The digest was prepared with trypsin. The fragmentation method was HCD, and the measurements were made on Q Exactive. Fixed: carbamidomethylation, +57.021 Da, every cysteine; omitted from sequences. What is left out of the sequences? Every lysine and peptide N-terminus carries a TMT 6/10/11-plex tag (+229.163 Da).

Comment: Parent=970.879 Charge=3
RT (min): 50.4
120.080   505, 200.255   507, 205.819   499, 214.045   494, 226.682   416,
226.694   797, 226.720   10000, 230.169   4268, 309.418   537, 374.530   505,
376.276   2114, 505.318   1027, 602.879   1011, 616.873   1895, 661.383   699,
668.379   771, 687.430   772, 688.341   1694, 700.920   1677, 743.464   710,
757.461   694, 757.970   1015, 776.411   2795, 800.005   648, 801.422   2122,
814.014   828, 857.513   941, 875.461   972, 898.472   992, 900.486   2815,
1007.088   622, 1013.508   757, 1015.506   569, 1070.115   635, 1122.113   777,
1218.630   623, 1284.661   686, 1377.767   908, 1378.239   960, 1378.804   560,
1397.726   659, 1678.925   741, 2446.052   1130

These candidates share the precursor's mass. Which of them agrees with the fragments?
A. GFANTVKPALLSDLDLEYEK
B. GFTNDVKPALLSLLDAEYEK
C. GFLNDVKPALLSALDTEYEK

C; GFLNDVKPALLSALDTEYEK. Matched b and y ions per candidate: 4 for A, 4 for B and 18 for C.

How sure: 0.99
Explained peaks: 120.080 = F immonium, 230.169 = tag ion, 376.276 = y1, 505.318 = y2, 616.873 = b7++, 661.383 = b4, 668.379 = y3, 700.920 = b9++, 757.461 = b10++, 757.970 = b10++ M+1, 776.411 = b5, 814.014 = b11++, 857.513 = b12++, 875.461 = b6, 898.472 = y5, 1007.088 = b15++, 1013.508 = y6, 1122.113 = b17++, 1284.661 = y9, 1397.726 = y10, 1678.925 = y13